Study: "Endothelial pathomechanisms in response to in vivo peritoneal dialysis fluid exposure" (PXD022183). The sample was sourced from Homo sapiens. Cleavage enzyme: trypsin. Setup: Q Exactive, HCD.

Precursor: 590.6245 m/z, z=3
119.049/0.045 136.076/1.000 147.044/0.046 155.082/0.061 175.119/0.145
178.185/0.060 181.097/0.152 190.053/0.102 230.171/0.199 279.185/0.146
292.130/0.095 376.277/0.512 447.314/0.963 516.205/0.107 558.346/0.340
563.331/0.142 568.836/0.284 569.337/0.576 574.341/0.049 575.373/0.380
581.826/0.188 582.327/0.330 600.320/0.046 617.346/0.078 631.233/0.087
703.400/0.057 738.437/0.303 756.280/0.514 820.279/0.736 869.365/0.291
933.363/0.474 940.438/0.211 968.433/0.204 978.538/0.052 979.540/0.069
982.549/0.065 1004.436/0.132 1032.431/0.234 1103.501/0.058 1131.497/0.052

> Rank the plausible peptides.
#1 [Acetyl]-M[Oxidation]DDREDLVYQAK[TMT6plex] | 99%

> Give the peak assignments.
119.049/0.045[unassigned] 136.076/1.000[imm. Y] 147.044/0.046[unassigned] 155.082/0.061[unassigned] 175.119/0.145[unassigned]
178.185/0.060[unassigned] 181.097/0.152[unassigned] 190.053/0.102[b1] 230.171/0.199[whole tag] 279.185/0.146[unassigned]
292.130/0.095[internal YQ] 376.277/0.512[y1] 447.314/0.963[y2] 516.205/0.107[internal DDRE] 558.346/0.340[y3-NH3]
563.331/0.142[unassigned] 568.836/0.284[unassigned] 569.337/0.576[unassigned] 574.341/0.049[unassigned] 575.373/0.380[y3]
581.826/0.188[unassigned] 582.327/0.330[unassigned] 600.320/0.046[unassigned] 617.346/0.078[unassigned] 631.233/0.087[unassigned]
703.400/0.057[unassigned] 738.437/0.303[y4] 756.280/0.514[b6-CH4SO] 820.279/0.736[b6] 869.365/0.291[b7-CH4SO]
933.363/0.474[b7] 940.438/0.211[unassigned] 968.433/0.204[b8-CH4SO] 978.538/0.052[unassigned] 979.540/0.069[unassigned]
982.549/0.065[unassigned] 1004.436/0.132[a8] 1032.431/0.234[b8] 1103.501/0.058[unassigned] 1131.497/0.052[b9-CH4SO]

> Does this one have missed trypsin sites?
1 in total, after R4.

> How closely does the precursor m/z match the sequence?
Calc. m/z 590.6241, error +0.7 ppm.

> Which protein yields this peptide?
14-3-3 protein epsilon (YWHAE, P62258), residues 1 to 12.

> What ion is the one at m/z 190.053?
You are looking at b1 at m/z 190.053, which corresponds to the first residue (M), charge 1+.